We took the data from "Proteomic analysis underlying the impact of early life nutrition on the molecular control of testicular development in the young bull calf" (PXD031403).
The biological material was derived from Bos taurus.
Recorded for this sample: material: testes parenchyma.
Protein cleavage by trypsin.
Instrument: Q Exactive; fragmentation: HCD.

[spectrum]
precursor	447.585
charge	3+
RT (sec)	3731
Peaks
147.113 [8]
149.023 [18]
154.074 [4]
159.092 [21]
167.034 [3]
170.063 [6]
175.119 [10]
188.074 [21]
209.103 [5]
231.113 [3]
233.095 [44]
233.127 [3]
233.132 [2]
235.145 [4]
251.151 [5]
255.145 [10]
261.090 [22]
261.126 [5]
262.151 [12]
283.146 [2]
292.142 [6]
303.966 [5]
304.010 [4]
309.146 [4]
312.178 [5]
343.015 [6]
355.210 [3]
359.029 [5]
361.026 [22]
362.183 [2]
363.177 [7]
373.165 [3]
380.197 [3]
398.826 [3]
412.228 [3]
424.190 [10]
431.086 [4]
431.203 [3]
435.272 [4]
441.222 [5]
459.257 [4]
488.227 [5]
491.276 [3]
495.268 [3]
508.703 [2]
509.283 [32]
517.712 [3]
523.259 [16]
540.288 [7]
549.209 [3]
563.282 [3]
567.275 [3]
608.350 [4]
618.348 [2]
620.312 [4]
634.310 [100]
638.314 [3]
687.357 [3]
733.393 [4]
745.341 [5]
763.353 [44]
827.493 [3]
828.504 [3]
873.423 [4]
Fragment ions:
| m/z | ion |
|---|---|
| 147.113 | y1 +K |
| 355.210 | y3 +HA |
| 412.228 | y4 +G |
| 509.283 | y5 +P |
| 255.145 | y5 2+ |
| 608.350 | y6 +V |
| 261.126 | b2 +M(ox)L |
| 424.190 | b3 +Y |
| 523.259 | b4 +V |
| 620.312 | b5 +P |
| 733.393 | b6 +I |
| 459.257 | b4-CH4SO |
| 233.132 | a2 |
Proposed peptide: M(ox)LYVPIVPGHAK [almost certain, 99%]
Molecular formula: C63H101N15O15S
Monoisotopic mass: 1339.7322 Da
Cleavages seen: 9 of 11
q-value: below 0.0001
Residues whose order the peaks leave open: M1-L2, H10-A11
Another precursor seems to contribute: QELVDAFVEHR [z=3] - y1 175.119, y2 312.178, y3 441.222, y4 540.288, y5 687.357, y7 873.423